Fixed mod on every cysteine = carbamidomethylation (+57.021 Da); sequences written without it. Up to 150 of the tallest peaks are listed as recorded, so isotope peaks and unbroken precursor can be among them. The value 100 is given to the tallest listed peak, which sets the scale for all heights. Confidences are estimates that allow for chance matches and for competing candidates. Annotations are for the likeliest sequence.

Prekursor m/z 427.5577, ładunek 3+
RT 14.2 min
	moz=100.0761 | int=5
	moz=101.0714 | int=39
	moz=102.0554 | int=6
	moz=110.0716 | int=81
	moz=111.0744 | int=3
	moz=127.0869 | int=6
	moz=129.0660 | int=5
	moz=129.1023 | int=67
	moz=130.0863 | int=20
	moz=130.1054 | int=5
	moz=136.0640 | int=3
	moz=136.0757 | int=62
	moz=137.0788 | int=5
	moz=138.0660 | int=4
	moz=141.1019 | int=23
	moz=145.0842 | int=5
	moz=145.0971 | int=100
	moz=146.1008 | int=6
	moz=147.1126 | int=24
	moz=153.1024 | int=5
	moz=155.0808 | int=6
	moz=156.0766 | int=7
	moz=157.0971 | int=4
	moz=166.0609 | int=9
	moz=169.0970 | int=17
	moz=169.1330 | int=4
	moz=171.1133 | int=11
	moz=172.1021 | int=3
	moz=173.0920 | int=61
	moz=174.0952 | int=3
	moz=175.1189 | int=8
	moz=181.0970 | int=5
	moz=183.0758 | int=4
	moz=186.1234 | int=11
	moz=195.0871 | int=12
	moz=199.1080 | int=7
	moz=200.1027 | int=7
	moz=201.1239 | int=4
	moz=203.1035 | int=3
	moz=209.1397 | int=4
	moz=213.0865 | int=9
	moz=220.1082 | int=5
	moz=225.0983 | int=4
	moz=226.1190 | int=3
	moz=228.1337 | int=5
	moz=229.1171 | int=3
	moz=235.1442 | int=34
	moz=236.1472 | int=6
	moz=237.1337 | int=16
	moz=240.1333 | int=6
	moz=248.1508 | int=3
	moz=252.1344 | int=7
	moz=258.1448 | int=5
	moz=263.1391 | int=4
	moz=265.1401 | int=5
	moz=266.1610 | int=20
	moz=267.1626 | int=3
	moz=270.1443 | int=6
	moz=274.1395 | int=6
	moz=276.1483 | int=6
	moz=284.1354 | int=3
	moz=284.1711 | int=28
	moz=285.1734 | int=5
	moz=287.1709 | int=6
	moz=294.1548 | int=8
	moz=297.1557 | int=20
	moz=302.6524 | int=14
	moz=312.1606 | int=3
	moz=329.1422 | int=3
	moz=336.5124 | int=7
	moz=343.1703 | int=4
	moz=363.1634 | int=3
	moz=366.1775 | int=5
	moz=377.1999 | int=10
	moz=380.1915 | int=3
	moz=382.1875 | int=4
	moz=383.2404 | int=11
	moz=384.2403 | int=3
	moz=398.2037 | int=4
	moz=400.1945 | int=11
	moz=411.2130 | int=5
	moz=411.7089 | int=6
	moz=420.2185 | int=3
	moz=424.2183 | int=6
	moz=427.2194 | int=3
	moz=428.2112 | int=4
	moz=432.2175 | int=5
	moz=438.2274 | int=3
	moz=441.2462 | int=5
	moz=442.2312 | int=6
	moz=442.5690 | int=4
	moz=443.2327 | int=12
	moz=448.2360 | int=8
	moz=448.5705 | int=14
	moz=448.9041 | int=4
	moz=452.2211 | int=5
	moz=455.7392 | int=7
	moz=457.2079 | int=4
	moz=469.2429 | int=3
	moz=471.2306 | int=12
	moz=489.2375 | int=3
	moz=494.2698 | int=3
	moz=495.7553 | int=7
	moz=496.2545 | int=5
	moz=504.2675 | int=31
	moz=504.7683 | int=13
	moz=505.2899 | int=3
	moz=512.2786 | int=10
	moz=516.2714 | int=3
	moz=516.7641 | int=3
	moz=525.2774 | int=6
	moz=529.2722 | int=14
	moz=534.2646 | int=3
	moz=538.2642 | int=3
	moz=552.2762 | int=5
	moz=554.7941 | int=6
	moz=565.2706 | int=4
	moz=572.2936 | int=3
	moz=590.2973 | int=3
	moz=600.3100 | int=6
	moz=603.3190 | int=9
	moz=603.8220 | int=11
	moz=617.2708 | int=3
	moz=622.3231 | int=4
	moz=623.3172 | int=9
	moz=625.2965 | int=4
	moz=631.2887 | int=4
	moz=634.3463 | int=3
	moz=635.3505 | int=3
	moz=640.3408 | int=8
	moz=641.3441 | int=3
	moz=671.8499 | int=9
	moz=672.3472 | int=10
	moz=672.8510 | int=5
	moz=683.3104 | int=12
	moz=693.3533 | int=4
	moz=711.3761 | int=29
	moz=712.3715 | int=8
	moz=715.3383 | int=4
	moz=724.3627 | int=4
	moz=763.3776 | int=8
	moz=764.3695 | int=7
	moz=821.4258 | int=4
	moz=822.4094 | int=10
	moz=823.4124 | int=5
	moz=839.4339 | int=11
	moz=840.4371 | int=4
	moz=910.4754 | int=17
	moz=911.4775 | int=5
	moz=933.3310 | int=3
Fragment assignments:
147.11	y1 +K
284.17	y2 +H
383.24	y3 +V
512.28	y4 +E
640.34	y5 +Q
711.38	y6 +A
839.43	y7 +Q
420.22	y7(2+)
910.48	y8 +A
455.74	y8(2+)
504.27	y9(2+) +P
336.51	y9(3+)
554.79	y10(2+) +T
173.09	b2 +TA
274.14	b3 +T
442.23	b5 +PA
129.10	y1-H2O
130.09	y1-NH3
266.16	y2-H2O
494.27	y4-H2O
622.32	y5-H2O
312.16	y5-NH3(2+)
821.43	y7-H2O
822.41	y7-NH3
411.21	y7-H2O(2+)
411.71	y7-NH3(2+)
495.76	y9-NH3(2+)
155.08	b2-H2O
424.22	b5-H2O
552.28	b6-H2O
623.32	b7-H2O
145.10	a2
141.10	PA-CO internal
169.10	PA internal
171.11	TP-CO internal
181.10	TP-H2O internal
199.11	TP internal
200.10	AQ internal
201.12	EV-CO internal
209.14	VH-CO internal
229.12	EV internal
237.13	VH internal
252.13	ATP-H2O internal
270.14	ATP internal
297.16	PAQ internal
366.18	EVH internal
398.20	TPAQ internal
428.21	AQEV internal
496.25	PAQAQ internal
625.30	PAQAQE internal
101.07	immonium Q
102.06	immonium E
110.07	immonium H
111.07	immonium H 13C
130.11	y1-H2O 13C
146.10	a2 13C
174.10	b2 13C
267.16	y2-H2O 13C
285.17	y2 13C
384.24	y3 13C
504.77	y9(2+) 13C
641.34	y5 13C
823.41	y7-NH3 13C
840.44	y7 13C
911.48	y8 13C
Suggested sequence: TATPAQAQEVHK (very strong, 99%)
Theoretical neutral mass: 1279.6521 Da
Precursor mass error: -0.6 ppm
Share of listed intensity explained: 60%
Backbone bonds with an ion: 10 of 11
Source protein: Triosephosphate isomerase (EmuJ_000416400, A0A068XX27)
Location: 177-188
Precursor neutral mass: 1279.651 Da
Probable second peptide in the scan: RADGAPDAPQER/3 at m/z 428.21, with y1 175.12, b3 343.17, b4 400.19, y3 432.22, b5 471.23, y4 529.27, y5 600.31, b7 683.31, y6 715.34

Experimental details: The biological source of the sample is Echinococcus multilocularis. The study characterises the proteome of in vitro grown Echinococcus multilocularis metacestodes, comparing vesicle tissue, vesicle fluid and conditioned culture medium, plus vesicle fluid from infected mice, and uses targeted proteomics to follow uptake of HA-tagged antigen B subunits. Digested with trypsin. Tandem mass spectra were obtained by HCD.